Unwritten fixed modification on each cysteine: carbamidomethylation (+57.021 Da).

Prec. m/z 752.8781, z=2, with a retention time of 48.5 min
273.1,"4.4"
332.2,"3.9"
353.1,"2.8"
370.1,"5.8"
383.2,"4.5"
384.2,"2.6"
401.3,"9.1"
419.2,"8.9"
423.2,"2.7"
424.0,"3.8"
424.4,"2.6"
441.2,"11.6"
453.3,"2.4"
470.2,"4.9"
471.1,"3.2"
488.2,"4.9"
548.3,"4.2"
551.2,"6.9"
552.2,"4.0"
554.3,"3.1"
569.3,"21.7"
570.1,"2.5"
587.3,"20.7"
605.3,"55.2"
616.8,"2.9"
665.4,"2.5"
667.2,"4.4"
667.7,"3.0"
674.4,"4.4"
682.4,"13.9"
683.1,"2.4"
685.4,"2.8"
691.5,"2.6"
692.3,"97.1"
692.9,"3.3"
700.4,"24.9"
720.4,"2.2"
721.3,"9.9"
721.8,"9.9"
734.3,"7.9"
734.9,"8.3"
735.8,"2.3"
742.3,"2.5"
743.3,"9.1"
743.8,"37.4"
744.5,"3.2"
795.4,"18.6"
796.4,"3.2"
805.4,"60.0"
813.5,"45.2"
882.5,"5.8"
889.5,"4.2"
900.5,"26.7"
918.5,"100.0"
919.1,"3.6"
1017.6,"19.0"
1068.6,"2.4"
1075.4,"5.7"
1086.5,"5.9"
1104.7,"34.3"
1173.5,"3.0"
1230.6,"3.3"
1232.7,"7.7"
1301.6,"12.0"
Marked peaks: b4 (273.1), y4 (332.2), b5-H2O (383.2), b5 or y5-H2O (401.3), y5 (419.2), b6-H2O (470.2), b6 (488.2), y6 (548.3), b7-H2O (569.3), b7 (587.3), y7 (605.3), y13^2+ (616.8), y8-H2O (674.4), b8-H2O (682.4), y8 (692.3), b8 (700.4), precursor-H2O^2+ (743.8), b9-H2O (795.4), y9 (805.4), b9 (813.5), b10-H2O (882.5), b10 (900.5), y10 (918.5), y11 (1017.6), b12-H2O (1068.6), b12 (1086.5), y12 (1104.7), b13 (1173.5), b14 (1230.6), y13 (1232.7), b15 (1301.6)
Proposed peptides:
  SGGAQSVLISGESGAGK (0.99)
Mods: none | Elemental formula: C61H105N19O25 | Matched intensity: 82% | Bond coverage: 12 of 16 | Neutral mass: 1503.742 Da | Order taken from the database: S1-A4, G16-K17

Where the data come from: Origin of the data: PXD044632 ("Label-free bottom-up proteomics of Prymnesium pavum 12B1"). The sample analysed here came from Prymnesium parvum. Conditions of this sample: strain: 12B1; material: lyophilized cell pellet; extract: tryptic peptides (urea/SDS lysate). Proteolytic enzyme: trypsin. Which instrument and fragmentation? Orbitrap Fusion and CID. MS2 resolution: low (0.5 m/z tolerance).